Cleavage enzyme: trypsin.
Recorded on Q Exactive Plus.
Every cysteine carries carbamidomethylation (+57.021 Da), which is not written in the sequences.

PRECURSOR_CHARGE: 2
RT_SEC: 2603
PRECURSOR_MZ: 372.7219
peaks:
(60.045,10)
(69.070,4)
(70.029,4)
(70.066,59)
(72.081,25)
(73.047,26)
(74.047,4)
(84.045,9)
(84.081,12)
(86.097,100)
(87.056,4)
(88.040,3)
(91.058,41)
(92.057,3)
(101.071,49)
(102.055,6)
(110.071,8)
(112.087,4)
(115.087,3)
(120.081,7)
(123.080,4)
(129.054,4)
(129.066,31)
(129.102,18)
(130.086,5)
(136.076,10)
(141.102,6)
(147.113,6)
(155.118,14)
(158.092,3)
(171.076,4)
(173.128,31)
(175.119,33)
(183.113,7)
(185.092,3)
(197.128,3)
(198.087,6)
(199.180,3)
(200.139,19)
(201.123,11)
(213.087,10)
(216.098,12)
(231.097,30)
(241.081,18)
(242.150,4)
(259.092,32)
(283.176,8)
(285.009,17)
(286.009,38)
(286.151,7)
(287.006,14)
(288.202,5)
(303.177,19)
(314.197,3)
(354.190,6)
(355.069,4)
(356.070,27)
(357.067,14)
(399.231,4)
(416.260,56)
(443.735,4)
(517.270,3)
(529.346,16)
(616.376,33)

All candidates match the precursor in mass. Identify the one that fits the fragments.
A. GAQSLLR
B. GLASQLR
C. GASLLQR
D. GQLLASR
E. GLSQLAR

The answer is C. b and y ions that find a matching peak: 4 for A, 4 for B, 7 for C, 1 for D and 1 for E.

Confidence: firm
Fragment assignments: 60.045 -> imm(S), 84.045 -> imm(Q-NH3), 86.097 -> imm(L/I), 101.071 -> a2, 112.087 -> imm(R-NH3), 129.066 -> b2, 158.092 -> y1-NH3, 175.119 -> y1, 198.087 -> b3-H2O, 216.098 -> b3, 286.151 -> y2-NH3, 303.177 -> y2, 399.231 -> y3-NH3, 416.260 -> y3, 529.346 -> y4, 616.376 -> y5